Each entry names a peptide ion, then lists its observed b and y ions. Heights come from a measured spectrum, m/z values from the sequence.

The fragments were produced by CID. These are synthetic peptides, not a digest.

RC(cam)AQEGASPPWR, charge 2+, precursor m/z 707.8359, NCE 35
m=860.368;h=999 (b8)
m=770.394;h=889 (y7)
m=645.277;h=794 (b5)
m=555.304;h=558 (y4)
m=1258.563;h=291 (y11)
m=1240.553;h=270 (b11)
m=1098.533;h=246 (y10)
m=773.336;h=226 (b7)
m=642.336;h=153 (y5)
m=899.437;h=103 (y8)
m=516.235;h=102 (b4)
m=1027.496;h=100 (y9)
m=620.780;h=56 (b11++)
m=702.299;h=50 (b6)
m=388.176;h=50 (b3)
m=317.139;h=49 (b2)
m=458.251;h=49 (y3)
m=957.421;h=45 (b9)
m=514.251;h=41 (y9++)
m=479.214;h=37 (b9++)
m=527.740;h=24 (b10++)
m=361.198;h=23 (y2)
m=1054.474;h=22 (b10)
m=713.373;h=20 (y6)
m=387.172;h=16 (b7++)
m=430.688;h=14 (b8++)
m=357.190;h=12 (y6++)
m=450.222;h=9 (y8++)
m=549.770;h=7 (y10++)
m=385.701;h=4 (y7++)

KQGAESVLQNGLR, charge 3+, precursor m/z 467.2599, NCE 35
m=700.362;h=999 (b7)
m=700.410;h=999 (y6)
m=350.685;h=985 (b7++)
m=350.709;h=985 (y6++)
m=587.326;h=804 (y5)
m=407.227;h=631 (b8++)
m=459.267;h=580 (y4)
m=528.278;h=241 (b10++)
m=294.167;h=232 (y5++)
m=345.224;h=230 (y3)
m=813.446;h=166 (b8)
m=601.294;h=145 (b6)
m=613.330;h=110 (b12++)
m=175.119;h=74 (y1)
m=514.262;h=72 (b5)
m=400.243;h=66 (y7++)
m=385.219;h=64 (b4)
m=572.309;h=54 (y11++)
m=556.788;h=42 (b11++)
m=288.203;h=42 (y2)
m=636.339;h=42 (y12++)
m=443.759;h=39 (y8++)
m=543.799;h=25 (y10++)
m=301.151;h=21 (b6++)
m=257.161;h=20 (b2)
m=508.280;h=15 (y9++)
m=941.505;h=15 (b9)
m=230.137;h=15 (y4++)
m=471.256;h=13 (b9++)
m=314.182;h=10 (b3)
m=173.116;h=7 (y3++)
m=799.478;h=7 (y7)
m=886.510;h=4 (y8)
m=1112.569;h=1 (b11)
m=129.084;h=1 (b2++)
m=1086.590;h=1 (y10)
m=193.113;h=1 (b4++)

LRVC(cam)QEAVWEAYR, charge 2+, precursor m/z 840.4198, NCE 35
m=823.410;h=999 (y6)
m=1271.620;h=642 (b10)
m=894.447;h=568 (y7)
m=409.219;h=511 (y3)
m=786.393;h=417 (b6)
m=724.341;h=375 (y5)
m=956.498;h=343 (b8)
m=1410.647;h=275 (y11)
m=1505.721;h=198 (b12)
m=1311.579;h=187 (y10)
m=1142.578;h=183 (b9)
m=1023.489;h=168 (y8)
m=538.262;h=160 (y4)
m=1151.548;h=160 (y9)
m=857.430;h=147 (b7)
m=1342.657;h=130 (b11)
m=636.314;h=111 (b10++)
m=657.350;h=100 (b5)
m=529.292;h=97 (b4)
m=338.182;h=69 (y2)
m=270.192;h=66 (b2)
m=656.293;h=45 (y10++)
m=512.248;h=43 (y8++)
m=753.364;h=43 (b12++)
m=671.832;h=39 (b11++)
m=478.753;h=34 (b8++)
m=705.827;h=32 (y11++)
m=576.278;h=26 (y9++)
m=369.261;h=24 (b3)
m=412.208;h=18 (y6++)
m=429.219;h=15 (b7++)

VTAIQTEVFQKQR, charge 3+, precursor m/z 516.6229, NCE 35
m=674.373;h=999 (y11++)
m=724.896;h=244 (y12++)
m=638.854;h=137 (y10++)
m=582.312;h=137 (y9++)
m=201.123;h=76 (b2)
m=385.245;h=25 (b4)
m=403.238;h=24 (y6++)
m=467.759;h=16 (y7++)
m=272.160;h=15 (b3)
m=706.399;h=8 (y5)
m=303.178;h=7 (y2)
m=353.703;h=5 (y5++)
m=175.119;h=5 (y1)
m=431.272;h=5 (y3)
m=559.331;h=4 (y4)
m=614.351;h=3 (b6)
m=743.393;h=3 (b7)
m=842.462;h=2 (b8)
m=687.375;h=2 (b12++)
m=805.468;h=2 (y6)
m=934.510;h=2 (y7)
m=989.530;h=1 (b9)
m=623.346;h=1 (b11++)
m=280.169;h=1 (y4++)
m=216.140;h=1 (y3++)
m=1117.589;h=1 (b10)
m=1035.558;h=1 (y8)

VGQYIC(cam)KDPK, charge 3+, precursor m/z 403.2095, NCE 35
m=482.731;h=999 (b8++)
m=244.147;h=323 (y4++)
m=244.166;h=323 (y2)
m=554.776;h=85 (y9++)
m=526.266;h=46 (y8++)
m=462.236;h=14 (y7++)
m=147.113;h=10 (y1)
m=285.156;h=9 (b3)
m=561.303;h=8 (b5)
m=157.097;h=8 (b2)
m=448.219;h=7 (b4)
m=531.258;h=7 (b9++)
m=380.705;h=5 (y6++)
m=324.163;h=3 (y5++)
m=487.287;h=3 (y4)
m=721.334;h=2 (b6)
m=359.193;h=2 (y3)
m=425.218;h=2 (b7++)
m=647.318;h=2 (y5)
m=849.429;h=1 (b7)
m=760.402;h=1 (y6)
m=923.466;h=1 (y7)
m=180.100;h=1 (y3++)
m=964.456;h=1 (b8)

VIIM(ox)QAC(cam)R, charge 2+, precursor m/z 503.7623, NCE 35
m=397.686;h=999 (y6++)
m=794.365;h=720 (y6)
m=681.281;h=351 (y5)
m=213.160;h=212 (b2)
m=534.245;h=208 (y4)
m=335.150;h=122 (y2)
m=454.228;h=104 (y7++)
m=406.187;h=99 (y3)
m=473.279;h=80 (b4)
m=672.375;h=77 (b6)
m=832.406;h=73 (b7)
m=326.244;h=68 (b3)
m=601.338;h=54 (b5)
m=175.119;h=41 (y1)
m=341.144;h=22 (y5++)
m=907.449;h=15 (y7)
m=267.626;h=1 (y4++)

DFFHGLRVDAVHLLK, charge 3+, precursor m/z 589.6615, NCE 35
m=679.407;h=999 (y12++)
m=752.941;h=922 (y13++)
m=610.877;h=856 (y11++)
m=697.852;h=659 (b12++)
m=754.394;h=553 (b13++)
m=680.445;h=433 (y6)
m=810.936;h=421 (b14++)
m=544.270;h=200 (b9++)
m=547.230;h=172 (b4)
m=263.103;h=109 (b2)
m=437.222;h=71 (b7++)
m=629.322;h=68 (b11++)
m=1257.637;h=60 (b11)
m=486.756;h=58 (b8++)
m=260.197;h=57 (y2)
m=510.340;h=55 (y4)
m=373.281;h=42 (y3)
m=447.774;h=42 (y8++)
m=795.472;h=42 (y7)
m=609.408;h=41 (y5)
m=894.541;h=39 (y8)
m=579.788;h=39 (b10++)
m=582.367;h=36 (y10++)
m=717.336;h=34 (b6)
m=604.251;h=27 (b5)
m=410.171;h=26 (b3)
m=187.144;h=17 (y3++)
m=826.475;h=16 (y14++)
m=1087.532;h=15 (b9)
m=398.240;h=10 (y7++)
m=340.726;h=10 (y6++)
m=1158.569;h=7 (b10)
m=359.171;h=6 (b6++)
m=873.437;h=6 (b7)
m=1050.642;h=5 (y9)
m=972.505;h=4 (b8)
m=305.208;h=4 (y5++)
m=1220.747;h=2 (y11)
m=1394.696;h=2 (b12)
m=274.119;h=1 (b4++)
m=1163.726;h=1 (y10)

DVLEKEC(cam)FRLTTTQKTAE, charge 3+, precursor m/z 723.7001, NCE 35
m=714.367;h=999 (b6)
m=925.477;h=282 (b15++)
m=856.935;h=237 (y14++)
m=977.999;h=170 (y16++)
m=792.888;h=165 (y13++)
m=576.299;h=158 (y5)
m=861.430;h=157 (b14++)
m=696.353;h=157 (b11++)
m=921.457;h=119 (y15++)
m=645.829;h=93 (b10++)
m=677.346;h=73 (y6)
m=648.351;h=60 (y11++)
m=585.324;h=56 (b5)
m=589.287;h=51 (b9++)
m=797.401;h=46 (b13++)
m=1177.567;h=45 (b9)
m=328.187;h=39 (b3)
m=457.229;h=38 (b4)
m=1011.520;h=34 (b17++)
m=778.394;h=32 (y7)
m=511.237;h=30 (b8++)
m=976.001;h=30 (b16++)
m=992.526;h=28 (y9)
m=1021.466;h=24 (b8)
m=879.442;h=24 (y8)
m=440.225;h=24 (y8++)
m=874.398;h=23 (b7)
m=448.240;h=23 (y4)
m=746.877;h=22 (b12++)
m=219.098;h=18 (y2)
m=320.145;h=17 (y3)
m=215.103;h=12 (b2)
m=293.166;h=12 (b5++)
m=1027.533;h=12 (y17++)
m=339.177;h=7 (y6++)
m=1290.651;h=3 (b10)
m=1593.794;h=3 (b13)
m=1391.699;h=3 (b11)
m=1148.627;h=3 (y10)
m=1455.726;h=3 (y12)
m=1295.695;h=2 (y11)

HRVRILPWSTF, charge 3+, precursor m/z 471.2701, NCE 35
m=623.862;h=999 (b10++)
m=166.086;h=281 (y1)
m=573.338;h=246 (b9++)
m=388.256;h=228 (b6++)
m=775.505;h=163 (b6)
m=529.822;h=102 (b8++)
m=267.134;h=93 (y2)
m=354.166;h=33 (y3)
m=662.421;h=18 (b5)
m=331.714;h=18 (b5++)
m=549.337;h=15 (b4)
m=393.236;h=13 (b3)
m=637.298;h=9 (y5)
m=294.167;h=9 (b2)
m=197.121;h=7 (b3++)
m=559.821;h=7 (y9++)
m=637.872;h=5 (y10++)
m=510.287;h=3 (y8++)
m=275.172;h=3 (b4++)
m=540.245;h=3 (y4)
m=750.382;h=2 (y6)
m=872.558;h=1 (b7)

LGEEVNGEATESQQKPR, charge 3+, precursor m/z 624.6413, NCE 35
m=879.916;h=999 (y16++)
m=672.829;h=864 (y12++)
m=786.884;h=715 (y14++)
m=722.363;h=680 (y13++)
m=851.406;h=594 (y15++)
m=615.807;h=400 (y11++)
m=656.384;h=145 (y5)
m=522.775;h=124 (y9++)
m=429.198;h=98 (b4)
m=528.266;h=93 (b5)
m=528.325;h=93 (y4)
m=587.297;h=87 (y10++)
m=300.155;h=80 (b3)
m=872.458;h=52 (y7)
m=372.212;h=44 (y6++)
m=487.257;h=43 (y8++)
m=272.172;h=40 (y2)
m=642.309;h=26 (b6)
m=400.267;h=23 (y3)
m=743.416;h=19 (y6)
m=849.402;h=17 (b16++)
m=828.373;h=16 (b8)
m=973.506;h=14 (y8)
m=328.696;h=11 (y5++)
m=699.331;h=10 (b7)
m=436.733;h=10 (y7++)
m=1000.458;h=10 (b10)
m=1044.543;h=8 (y9)
m=1129.501;h=4 (b11)
m=899.411;h=4 (b9)
m=800.876;h=4 (b15++)
m=1230.607;h=3 (y11)
m=1472.650;h=2 (b14)
m=264.666;h=2 (y4++)
m=1173.586;h=2 (y10)
m=175.119;h=2 (y1)
m=1344.591;h=1 (b13)
m=1344.650;h=1 (y12)

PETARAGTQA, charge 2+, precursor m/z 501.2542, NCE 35
m=775.406;h=999 (y8)
m=456.730;h=463 (b9++)
m=227.103;h=324 (b2)
m=674.358;h=183 (y7)
m=904.448;h=156 (y9)
m=555.289;h=151 (b5)
m=784.395;h=132 (b8)
m=603.321;h=99 (y6)
m=626.326;h=94 (b6)
m=683.347;h=91 (b7)
m=328.150;h=75 (b3)
m=392.701;h=42 (b8++)
m=218.114;h=38 (y2)
m=399.187;h=34 (b4)
m=319.161;h=21 (y3)
m=376.183;h=18 (y4)
m=342.177;h=10 (b7++)
m=388.206;h=9 (y8++)
m=912.453;h=7 (b9)
m=302.164;h=7 (y6++)
m=278.148;h=2 (b5++)

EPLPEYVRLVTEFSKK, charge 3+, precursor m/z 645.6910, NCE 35
m=798.443;h=999 (y13++)
m=739.398;h=399 (y6)
m=554.330;h=183 (y9++)
m=685.396;h=172 (y11++)
m=854.985;h=166 (y14++)
m=603.864;h=134 (y10++)
m=749.917;h=95 (y12++)
m=894.980;h=79 (b15++)
m=509.308;h=67 (y4)
m=838.467;h=58 (y7)
m=370.203;h=45 (y6++)
m=638.351;h=38 (y5)
m=419.737;h=27 (y7++)
m=340.187;h=27 (b3)
m=227.103;h=23 (b2)
m=903.512;h=21 (y15++)
m=549.303;h=21 (b9++)
m=951.551;h=18 (y8)
m=362.240;h=15 (y3)
m=828.414;h=12 (b7)
m=476.279;h=8 (y8++)
m=787.417;h=7 (b13++)
m=729.345;h=7 (b6)
m=713.882;h=6 (b12++)
m=275.208;h=4 (y2)
m=437.239;h=4 (b4)
m=319.679;h=3 (y5++)
m=255.158;h=3 (y4++)
m=649.361;h=1 (b11++)
m=1426.758;h=1 (b12)
m=984.515;h=1 (b8)
m=181.624;h=1 (y3++)
m=1206.720;h=1 (y10)
m=1196.667;h=1 (b10)

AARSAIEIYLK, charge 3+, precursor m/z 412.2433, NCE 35
m=665.387;h=999 (y5)
m=536.344;h=828 (y4)
m=285.672;h=580 (b6++)
m=350.193;h=571 (b7++)
m=570.336;h=507 (b6)
m=423.260;h=466 (y3)
m=457.252;h=453 (b5)
m=699.378;h=291 (b7)
m=389.739;h=283 (y6++)
m=268.676;h=216 (y4++)
m=488.267;h=161 (b9++)
m=546.824;h=153 (y9++)
m=260.197;h=137 (y2)
m=147.113;h=130 (y1)
m=333.197;h=130 (y5++)
m=299.183;h=83 (b3)
m=229.130;h=81 (b5++)
m=386.215;h=67 (b4)
m=544.809;h=60 (b10++)
m=582.343;h=52 (y10++)
m=778.471;h=41 (y6)
m=812.462;h=28 (b8)
m=975.526;h=16 (b9)
m=425.258;h=12 (y7++)
m=468.774;h=10 (y8++)
m=143.081;h=10 (b2)
m=212.134;h=2 (y3++)

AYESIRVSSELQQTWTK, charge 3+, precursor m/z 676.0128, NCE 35
m=896.465;h=999 (y15++)
m=663.346;h=406 (y5)
m=791.405;h=323 (y6)
m=618.317;h=273 (b11++)
m=604.301;h=252 (y10++)
m=561.775;h=247 (b10++)
m=746.376;h=235 (b13++)
m=535.287;h=231 (y4)
m=653.836;h=191 (y11++)
m=788.428;h=186 (y13++)
m=940.463;h=178 (b16++)
m=434.240;h=175 (y3)
m=831.944;h=168 (y14++)
m=796.899;h=154 (b14++)
m=889.939;h=135 (b15++)
m=1122.543;h=131 (b10)
m=564.266;h=115 (b5)
m=906.468;h=109 (b8)
m=904.489;h=100 (y7)
m=560.785;h=99 (y9++)
m=731.886;h=89 (y12++)
m=235.108;h=87 (b2)
m=819.436;h=82 (b7)
m=720.367;h=64 (b6)
m=1120.563;h=61 (y9)
m=682.346;h=57 (b12++)
m=396.206;h=56 (y6++)
m=248.160;h=51 (y2)
m=517.269;h=50 (y8++)
m=1235.627;h=40 (b11)
m=1033.531;h=37 (y8)
m=497.254;h=33 (b9++)
m=452.748;h=32 (y7++)
m=364.150;h=31 (b3)
m=451.182;h=30 (b4)
m=993.500;h=28 (b9)
m=332.177;h=25 (y5++)
m=977.997;h=19 (y16++)
m=410.222;h=13 (b7++)
m=1363.685;h=12 (b12)
m=1306.664;h=11 (y11)
m=268.147;h=10 (y4++)
m=1207.595;h=7 (y10)
m=1592.792;h=6 (b14)
m=1491.744;h=4 (b13)
m=1462.765;h=2 (y12)